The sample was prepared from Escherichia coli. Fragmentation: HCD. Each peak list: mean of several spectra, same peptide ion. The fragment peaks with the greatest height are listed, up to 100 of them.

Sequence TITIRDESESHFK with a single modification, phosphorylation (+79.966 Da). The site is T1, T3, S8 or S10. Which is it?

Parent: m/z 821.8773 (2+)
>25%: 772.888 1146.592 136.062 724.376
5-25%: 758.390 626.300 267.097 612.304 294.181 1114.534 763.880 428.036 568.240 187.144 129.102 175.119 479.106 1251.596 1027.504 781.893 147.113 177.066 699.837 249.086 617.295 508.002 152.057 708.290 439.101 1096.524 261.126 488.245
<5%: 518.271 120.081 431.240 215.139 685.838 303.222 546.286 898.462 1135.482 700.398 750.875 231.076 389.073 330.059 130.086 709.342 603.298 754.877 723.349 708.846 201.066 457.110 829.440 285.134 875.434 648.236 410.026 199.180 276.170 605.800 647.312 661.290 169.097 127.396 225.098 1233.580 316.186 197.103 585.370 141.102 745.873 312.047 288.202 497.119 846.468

The peptide is TITIRDES(ph)ESHFK; the site is S8. Judged by y(4)+ at 518.271 and y(5)+ at 647.312, the fit is to S8 and not to S10. It is S8, and not T3, that fits b(3)+ at 316.186, b(6)+ at 700.398 and b(7)+ at 829.440. b(2)+ at 215.139, b(6)+ at 700.398 and b(7)+ at 829.440: consistent with S8, not with T1.

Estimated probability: 99%
Ion assignments: 147.113 y(1)+; 294.181 y(2)+; 431.240 y(3)+; 518.271 y(4)+; 647.312 y(5)+; 215.139 b(2)+; 316.186 b(3)+; 585.370 b(5)+; 700.398 b(6)+; 829.440 b(7)+; 129.102 y(1)-H2O+; 130.086 y(1)-NH3+; 276.170 y(2)-H2O+; 898.462 b(8)-H3PO4+; 1027.504 b(9)-H3PO4+; 1114.534 b(10)-H3PO4+; 1251.596 b(11)-H3PO4+; 626.300 b(11)-H3PO4++; 699.837 b(12)-H3PO4++; 187.144 a(2)+; 772.888 precursor-H3PO4++; 120.081 immonium F